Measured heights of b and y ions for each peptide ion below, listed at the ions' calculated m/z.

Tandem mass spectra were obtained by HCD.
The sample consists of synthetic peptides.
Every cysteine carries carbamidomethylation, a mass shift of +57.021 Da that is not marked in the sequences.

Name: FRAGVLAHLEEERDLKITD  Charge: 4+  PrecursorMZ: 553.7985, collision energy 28
235.0925 / 833 [y2]
426.7456 / 833 [b8(2+)]
483.2876 / 333 [b9(2+)]
495.2667 / 999 [y8(2+)]
499.9230 / 833 [y12(3+)]
523.6020 / 166 [y13(3+)]
531.3038 / 333 [b5]
541.9461 / 166 [b14(3+)]
547.8089 / 166 [b10(2+)]
612.3302 / 666 [b11(2+)]
622.3391 / 999 [b16(3+)]
624.3093 / 333 [y10(2+)]
644.3879 / 333 [b6]
660.0338 / 666 [b17(3+)]
680.8514 / 833 [y11(2+)]
715.4250 / 666 [b7]
749.3808 / 333 [y12(2+)]

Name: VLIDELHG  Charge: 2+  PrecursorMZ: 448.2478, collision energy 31
213.0982 / 999 [y2]
213.1598 / 410 [b2]
326.1823 / 180 [y3]
455.2249 / 110 [y4]
570.2518 / 480 [y5]
683.3359 / 829 [y6]
796.4199 / 230 [y7]

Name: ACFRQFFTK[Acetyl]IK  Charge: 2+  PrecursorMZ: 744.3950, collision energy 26
147.1128 / 509 [y1]
232.0750 / 60 [b2]
260.1969 / 390 [y2]
430.3024 / 240 [y3]
531.3501 / 200 [y4]
614.8002 / 549 [b9(2+)]
671.3423 / 80 [b10(2+)]
678.4185 / 80 [y5]
810.3716 / 90 [b6]
953.5455 / 160 [y7]
957.4399 / 330 [b7]
1058.4877 / 340 [b8]
1228.5931 / 999 [b9]
1341.6772 / 869 [b10]

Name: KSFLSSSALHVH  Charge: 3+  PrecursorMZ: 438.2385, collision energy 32
156.0768 / 999 [y1]
196.6057 / 330 [y3(2+)]
216.1343 / 100 [b2]
253.1477 / 260 [y4(2+)]
255.1452 / 699 [y2]
282.1630 / 50 [b5(2+)]
288.6663 / 190 [y5(2+)]
332.1823 / 170 [y6(2+)]
363.2027 / 280 [b3]
375.6983 / 100 [y7(2+)]
392.2041 / 919 [y3]
419.2143 / 100 [y8(2+)]
475.7563 / 50 [y9(2+)]
476.2867 / 370 [b4]
505.2881 / 669 [y4]
563.3188 / 160 [b5]
576.3253 / 480 [y5]
650.3508 / 170 [b6]
663.3573 / 609 [y6]
737.3828 / 160 [b7]
750.3893 / 420 [y7]
808.4199 / 220 [b8]
837.4213 / 699 [y8]
921.5040 / 80 [b9]
950.5054 / 190 [y9]

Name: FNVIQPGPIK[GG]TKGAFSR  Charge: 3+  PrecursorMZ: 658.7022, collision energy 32
175.1190 / 30 [y1]
262.1186 / 609 [b2]
333.1901 / 20 [y6(2+)]
361.1870 / 300 [b3]
409.2194 / 20 [y3]
474.2711 / 30 [b4]
480.2565 / 20 [y4]
504.7829 / 50 [y8(2+)]
537.2780 / 110 [y5]
561.3250 / 20 [y9(2+)]
602.3297 / 20 [b5]
609.8513 / 190 [y10(2+)]
638.3621 / 190 [y11(2+)]
665.3729 / 70 [y6]
686.8884 / 999 [y12(2+)]
766.4206 / 130 [y7]
807.4597 / 20 [y14(2+)]
856.9940 / 20 [y15(2+)]
1008.5585 / 80 [y8]
1121.6426 / 20 [y9]
1218.6953 / 30 [y10]
1275.7168 / 40 [y11]
1372.7695 / 80 [y12]

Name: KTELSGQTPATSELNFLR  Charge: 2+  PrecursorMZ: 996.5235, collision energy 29
175.1190 / 130 [y1]
230.1499 / 40 [b2]
288.2030 / 40 [y2]
359.1925 / 90 [b3]
435.2714 / 40 [y3]
472.2766 / 120 [b4]
549.3143 / 60 [y4]
559.3086 / 110 [b5]
616.3301 / 70 [b6]
662.3984 / 100 [y5]
744.3887 / 140 [b7]
791.4410 / 30 [y6]
817.4308 / 60 [y15(2+)]
845.4363 / 310 [b8]
878.4730 / 90 [y7]
932.4760 / 50 [y17(2+)]
979.5208 / 130 [y8]
1013.5262 / 40 [b10]
1050.5579 / 50 [y9]
1114.5739 / 30 [b11]
1147.6106 / 999 [y10]
1248.6583 / 270 [y11]
1330.6486 / 20 [b13]
1376.7168 / 40 [y12]
1433.7383 / 140 [y13]
1520.7704 / 90 [y14]
1633.8544 / 20 [y15]

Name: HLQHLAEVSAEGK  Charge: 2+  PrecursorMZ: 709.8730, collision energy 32
147.1128 / 166 [y1]
204.1343 / 555 [y2]
251.1503 / 999 [b2]
333.1768 / 250 [y3]
379.2088 / 250 [b3]
404.2140 / 166 [y4]
415.2194 / 139 [b7(2+)]
464.7536 / 111 [b8(2+)]
491.2460 / 305 [y5]
508.2696 / 111 [b9(2+)]
516.2678 / 166 [b4]
520.7722 / 111 [y10(2+)]
543.7881 / 83 [b10(2+)]
590.3144 / 194 [y6]
608.3094 / 83 [b11(2+)]
629.3518 / 250 [b5]
641.3435 / 139 [y12(2+)]
700.3889 / 139 [b6]
719.3570 / 166 [y7]
790.3941 / 416 [y8]
829.4315 / 250 [b7]
903.4782 / 305 [y9]
928.4999 / 250 [b8]
1015.5320 / 28 [b9]
1040.5371 / 555 [y10]
1086.5691 / 111 [b10]
1168.5957 / 472 [y11]
1215.6117 / 194 [b11]
1281.6797 / 139 [y12]

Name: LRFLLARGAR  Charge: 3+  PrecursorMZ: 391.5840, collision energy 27
175.1190 / 94 [y1]
265.6615 / 31 [y5(2+)]
270.1924 / 62 [b2]
303.1775 / 250 [y3]
322.2036 / 62 [y6(2+)]
378.7456 / 125 [y7(2+)]
417.2609 / 94 [b3]
435.7873 / 94 [b7(2+)]
452.2798 / 999 [y8(2+)]
499.8165 / 94 [b9(2+)]
530.3449 / 406 [b4]
643.4290 / 156 [b5]
714.4661 / 31 [b6]

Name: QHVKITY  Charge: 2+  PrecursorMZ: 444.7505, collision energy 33
182.0812 / 999 [y1]
266.1248 / 156 [b2]
283.1288 / 759 [y2]
354.2136 / 84 [b6(2+)]
365.1932 / 193 [b3]
380.7213 / 193 [y6(2+)]
396.2129 / 60 [y3]
493.2881 / 24 [b4]
524.3079 / 241 [y4]
606.3722 / 48 [b5]
623.3763 / 169 [y5]
707.4199 / 60 [b6]
760.4352 / 24 [y6]

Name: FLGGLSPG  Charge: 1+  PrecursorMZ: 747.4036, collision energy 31
173.0921 / 999 [y2]
260.1241 / 719 [y3]
261.1598 / 310 [b2]
318.1812 / 120 [b3]
375.2027 / 549 [b4]
487.2511 / 20 [y6]
488.2867 / 150 [b5]
575.3188 / 240 [b6]
672.3715 / 20 [b7]

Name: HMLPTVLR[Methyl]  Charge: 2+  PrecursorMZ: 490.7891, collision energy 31
189.1346 / 220 [y1]
269.1067 / 839 [b2]
300.1974 / 40 [y5(2+)]
302.2187 / 30 [y2]
382.1907 / 190 [b3]
401.2871 / 10 [y3]
502.3347 / 50 [y4]
599.3875 / 969 [y5]
679.3596 / 20 [b6]
712.4716 / 999 [y6]
843.5121 / 679 [y7]

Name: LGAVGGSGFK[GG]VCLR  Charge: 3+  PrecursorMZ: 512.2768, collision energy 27
171.1128 / 480 [b2]
175.1190 / 130 [y1]
242.1499 / 380 [b3]
288.2030 / 70 [y2]
341.2183 / 60 [b4]
395.2236 / 110 [y5(2+)]
448.2337 / 310 [y3]
468.7578 / 80 [y6(2+)]
497.2686 / 110 [y7(2+)]
540.7845 / 210 [y8(2+)]
547.3021 / 400 [y4]
569.2953 / 280 [y9(2+)]
597.8060 / 979 [y10(2+)]
599.3148 / 90 [b8]
647.3403 / 579 [y11(2+)]
682.8588 / 320 [y12(2+)]
711.3695 / 999 [y13(2+)]
789.4399 / 240 [y5]
936.5084 / 80 [y6]
993.5298 / 170 [y7]
1080.5619 / 70 [y8]
1137.5834 / 80 [y9]
1194.6049 / 160 [y10]